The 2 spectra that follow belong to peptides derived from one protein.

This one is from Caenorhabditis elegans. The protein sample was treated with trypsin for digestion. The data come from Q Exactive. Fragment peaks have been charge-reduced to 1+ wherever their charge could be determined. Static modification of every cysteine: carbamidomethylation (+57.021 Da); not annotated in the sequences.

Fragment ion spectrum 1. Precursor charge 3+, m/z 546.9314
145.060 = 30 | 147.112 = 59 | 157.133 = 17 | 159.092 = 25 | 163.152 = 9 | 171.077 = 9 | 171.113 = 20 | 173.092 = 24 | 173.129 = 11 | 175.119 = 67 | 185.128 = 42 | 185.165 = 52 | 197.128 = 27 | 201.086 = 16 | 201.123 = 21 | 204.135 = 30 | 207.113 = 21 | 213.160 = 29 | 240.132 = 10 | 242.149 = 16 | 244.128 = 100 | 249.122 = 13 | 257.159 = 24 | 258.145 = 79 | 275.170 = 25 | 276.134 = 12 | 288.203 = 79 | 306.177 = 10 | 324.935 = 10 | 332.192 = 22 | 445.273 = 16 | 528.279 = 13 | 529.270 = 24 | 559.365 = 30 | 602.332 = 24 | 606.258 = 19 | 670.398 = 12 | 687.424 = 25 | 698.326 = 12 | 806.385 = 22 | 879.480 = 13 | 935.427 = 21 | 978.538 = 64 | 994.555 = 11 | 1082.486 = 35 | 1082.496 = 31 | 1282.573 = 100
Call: SGVIAEFEEMRDQK
Confidence: almost certain
Competing matches: none close
Labelled peaks: 147.112 [y(1)], 275.170 [y(2)], 806.385 [y(6)], 935.427 [y(7)], 1082.496 [y(8)], 1282.573 [y(10)], 698.326 [y(11)^2], 145.060 [b(2)], 244.128 [b(3)], 257.159 [y(2)-H2O], 258.145 [y(2)-NH3], 528.279 [y(4)-H2O], 529.270 [y(4)-NH3]

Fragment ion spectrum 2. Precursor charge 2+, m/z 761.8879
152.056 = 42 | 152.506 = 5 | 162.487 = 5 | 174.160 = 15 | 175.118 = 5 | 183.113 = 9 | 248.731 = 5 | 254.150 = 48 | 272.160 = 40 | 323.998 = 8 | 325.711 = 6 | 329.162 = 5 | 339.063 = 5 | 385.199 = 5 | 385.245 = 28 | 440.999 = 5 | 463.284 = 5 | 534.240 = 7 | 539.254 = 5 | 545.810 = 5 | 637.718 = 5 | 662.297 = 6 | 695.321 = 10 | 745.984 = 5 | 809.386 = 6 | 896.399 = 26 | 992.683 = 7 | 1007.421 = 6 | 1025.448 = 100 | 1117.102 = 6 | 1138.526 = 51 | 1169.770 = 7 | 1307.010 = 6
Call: LSALIESFQAQCR
Confidence: almost certain
Competing matches: none close
Labelled peaks: 175.118 [y(1)], 534.240 [y(4)], 662.297 [y(5)], 809.386 [y(6)], 896.399 [y(7)], 1025.448 [y(8)], 1138.526 [y(9)], 272.160 [b(3)], 385.245 [b(4)], 1007.421 [y(8)-H2O], 183.113 [b(2)-H2O], 254.150 [b(3)-H2O]

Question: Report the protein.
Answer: Non-muscle myosin heavy chain II (nmy-2, Q22869).